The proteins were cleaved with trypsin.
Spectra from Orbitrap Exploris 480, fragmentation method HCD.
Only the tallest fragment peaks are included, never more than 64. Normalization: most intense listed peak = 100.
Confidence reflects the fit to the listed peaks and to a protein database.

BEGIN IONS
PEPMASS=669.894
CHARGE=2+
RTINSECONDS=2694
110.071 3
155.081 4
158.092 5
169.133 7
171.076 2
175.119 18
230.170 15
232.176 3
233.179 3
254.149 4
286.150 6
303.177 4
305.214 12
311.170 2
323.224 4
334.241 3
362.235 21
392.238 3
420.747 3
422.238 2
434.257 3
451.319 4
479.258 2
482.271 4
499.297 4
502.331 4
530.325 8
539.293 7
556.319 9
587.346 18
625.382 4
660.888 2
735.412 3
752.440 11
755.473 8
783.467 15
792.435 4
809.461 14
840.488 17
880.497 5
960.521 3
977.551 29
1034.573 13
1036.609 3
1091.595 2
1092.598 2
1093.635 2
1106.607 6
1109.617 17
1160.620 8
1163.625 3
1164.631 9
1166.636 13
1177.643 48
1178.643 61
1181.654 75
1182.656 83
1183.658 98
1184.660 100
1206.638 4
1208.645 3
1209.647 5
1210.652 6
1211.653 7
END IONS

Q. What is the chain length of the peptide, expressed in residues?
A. Peptide length = 12 residues.

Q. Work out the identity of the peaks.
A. y1 +R = 175.119, y3 +GA = 303.177, y5 +PV = 499.297, y6 +G = 556.319, y8 +PV = 752.440, y9 +G = 809.461, y10 +A = 880.497, y11 +P = 977.551, b1 +(+304.21)-G = 362.235, b3 +PA = 530.325, b4 +G = 587.346, b6 +PV = 783.467, b7 +G = 840.488, b9 +PV = 1036.609, b10 +G = 1093.635, y1-NH3 = 158.092, y3-NH3 = 286.150, y5-NH3 = 482.271, y6-NH3 = 539.293, y8-NH3 = 735.412, y9-NH3 = 792.435, y11-NH3 = 960.521, a1 = 334.241, a3 = 502.331, a6 = 755.473, precursor-H2O++ = 660.888, GPV internal = 254.149, GPVG internal = 311.170, PAGPV internal = 422.238, PAGPVG internal = 479.258, tag ion = 305.214

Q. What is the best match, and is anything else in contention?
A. (+304.21)-GPAGPVGPVGAR
Confidence: 99%
Lower-ranked matches: none